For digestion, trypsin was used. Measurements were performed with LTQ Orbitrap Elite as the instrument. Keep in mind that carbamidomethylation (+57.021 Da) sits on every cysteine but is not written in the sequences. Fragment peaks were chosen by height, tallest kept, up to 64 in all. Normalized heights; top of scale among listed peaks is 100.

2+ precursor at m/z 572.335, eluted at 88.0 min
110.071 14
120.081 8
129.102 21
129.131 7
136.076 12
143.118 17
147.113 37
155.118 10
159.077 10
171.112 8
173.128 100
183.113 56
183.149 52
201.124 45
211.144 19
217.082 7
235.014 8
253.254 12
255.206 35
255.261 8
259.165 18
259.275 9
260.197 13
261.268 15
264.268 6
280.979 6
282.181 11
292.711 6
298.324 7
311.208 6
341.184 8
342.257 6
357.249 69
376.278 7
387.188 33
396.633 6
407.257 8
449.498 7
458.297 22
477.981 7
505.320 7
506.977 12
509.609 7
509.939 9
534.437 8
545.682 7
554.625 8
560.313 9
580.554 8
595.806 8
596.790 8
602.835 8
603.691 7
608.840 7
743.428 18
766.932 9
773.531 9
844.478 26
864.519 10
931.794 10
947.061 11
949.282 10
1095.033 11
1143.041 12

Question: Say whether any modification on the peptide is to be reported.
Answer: None to report.

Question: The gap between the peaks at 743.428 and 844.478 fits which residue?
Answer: They sit 101.050 apart, and that matches threonine (T) (residue mass 101.048).

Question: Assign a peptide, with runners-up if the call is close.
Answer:
1) VTVTGLDTPIK, very strong, 99%

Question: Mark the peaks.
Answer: 129.102 = y(1)-H2O, 147.113 = y(1), 173.128 = a(2), 183.113 = b(2)-H2O, 201.124 = b(2), 260.197 = y(2), 282.181 = b(3)-H2O, 357.249 = y(3), 387.188 = int. TGLD, 458.297 = y(4), 743.428 = y(7), 844.478 = y(8)

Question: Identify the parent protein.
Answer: Calponin-homology (CH) domain-containing protein (MGAL_10B092334B, A0A8B6CEG0), residues 913 to 923.

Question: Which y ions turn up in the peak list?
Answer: y1, y2, y3, y4, y7 and y8.

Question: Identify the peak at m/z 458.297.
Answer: The m/z 458.297 peak is y(4), meaning the last 4 residues (TPIK), charge 1+.